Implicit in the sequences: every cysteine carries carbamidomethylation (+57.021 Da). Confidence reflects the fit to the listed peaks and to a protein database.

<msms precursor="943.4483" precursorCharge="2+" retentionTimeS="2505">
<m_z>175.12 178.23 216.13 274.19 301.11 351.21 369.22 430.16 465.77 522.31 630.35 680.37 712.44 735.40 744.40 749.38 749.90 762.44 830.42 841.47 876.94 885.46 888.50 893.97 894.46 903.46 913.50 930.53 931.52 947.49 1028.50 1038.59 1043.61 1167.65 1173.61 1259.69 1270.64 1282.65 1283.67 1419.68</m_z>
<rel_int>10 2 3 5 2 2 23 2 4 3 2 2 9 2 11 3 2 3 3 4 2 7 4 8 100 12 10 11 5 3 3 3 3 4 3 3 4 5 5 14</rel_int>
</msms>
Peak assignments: 175.12: y1 +R | 369.22: y3 +PP | 1028.50: y9 | 1270.64: y11 +EL | 301.11: b4 | 430.16: b5 +E | 351.21: y3-H2O | 762.44: y7-H3PO4 | 930.53: y9-H3PO4 | 465.77: y9-H3PO4^2+ | 1043.61: y10-H3PO4 | 522.31: y10-H3PO4^2+ | 1259.69: y12-H3PO4 | 630.35: y12-H3PO4^2+ | 744.40: y14-H3PO4^2+ | 830.42: y16-H3PO4^2+ | 1419.68: b15-H3PO4 | 894.46: precursor-H3PO4^2+
First choice: GAGDEVSELPAPARS[+79.9663]PPR
Confidence: secure
Mods: phosphorylation on S15
Formula: C76H125N24O30P
Share of listed intensity explained: 67%
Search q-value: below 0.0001
Protein: Voltage-dependent calcium channel beta subunit-associated regulatory protein (Cbarp, Q66L44)
Organism: Mus musculus

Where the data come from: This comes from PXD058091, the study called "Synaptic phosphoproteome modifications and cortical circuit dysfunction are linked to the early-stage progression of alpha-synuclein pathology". The biological source of the sample is Mus musculus. The protease used was trypsin. Recorded with HCD fragmentation (instrument: Orbitrap Fusion Lumos).